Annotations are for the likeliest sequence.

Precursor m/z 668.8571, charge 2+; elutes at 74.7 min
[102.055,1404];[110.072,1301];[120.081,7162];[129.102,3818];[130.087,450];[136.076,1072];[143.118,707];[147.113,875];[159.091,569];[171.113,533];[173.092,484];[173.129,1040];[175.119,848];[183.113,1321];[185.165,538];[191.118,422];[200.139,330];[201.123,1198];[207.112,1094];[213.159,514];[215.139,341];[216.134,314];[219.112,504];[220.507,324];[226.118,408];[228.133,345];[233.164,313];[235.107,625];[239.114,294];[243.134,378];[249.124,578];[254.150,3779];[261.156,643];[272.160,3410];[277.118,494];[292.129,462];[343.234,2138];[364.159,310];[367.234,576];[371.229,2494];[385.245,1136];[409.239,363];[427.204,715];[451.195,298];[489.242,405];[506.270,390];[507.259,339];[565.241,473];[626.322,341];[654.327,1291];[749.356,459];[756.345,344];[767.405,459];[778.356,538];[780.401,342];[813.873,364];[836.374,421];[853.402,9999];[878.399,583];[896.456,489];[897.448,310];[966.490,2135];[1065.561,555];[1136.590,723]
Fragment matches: 175.119 y1 +R, 506.270 y4 +PYA, 756.345 y6 +CF, 853.402 y7 +P, 427.204 y7^2, 966.490 y8 +I, 1065.561 y9 +V, 1136.590 y10 +A, 201.123 b2 +VT, 272.160 b3 +A, 371.229 b4 +V, 489.242 y4-NH3, 836.374 y7-NH3, 183.113 b2-H2O, 254.150 b3-H2O, 173.129 a2, 343.234 a4, 143.118 internal-AV-CO, 171.113 internal-AV, 173.092 internal-TA, 185.165 internal-VI-CO, 207.112 internal-YA-CO, 213.159 internal-VI, 235.107 internal-YA, 385.245 internal-TAVI, 120.081 F immonium, 136.076 Y immonium
Leading candidate: VTAVIPCFPYAR
Confidence: confident
Theoretical neutral mass: 1335.7009 Da | Share of listed intensity explained: 67% | Bonds covered: 7 of 11 | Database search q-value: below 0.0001 | Precursor neutral mass: 1335.700 Da | Order not shown by the fragments: V1-T2, C7-F8, P9-A11
Likely co-fragmented peptide: SKGYAFIEFASFEDAKEALNSCNK (4+, m/z 668.07): 147.113 y1, 216.134 b2, 261.156 y2, 451.195 y4, 507.259 b5, 565.241 y5, 654.327 b6, 749.356 y7, 767.405 b7, 878.399 y8, 896.456 b8

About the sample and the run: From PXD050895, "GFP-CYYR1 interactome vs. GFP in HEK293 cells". Organism(s): Homo sapiens. Enzyme used for proteolysis: trypsin. Spectra from Q Exactive HF-X, fragmentation method HCD.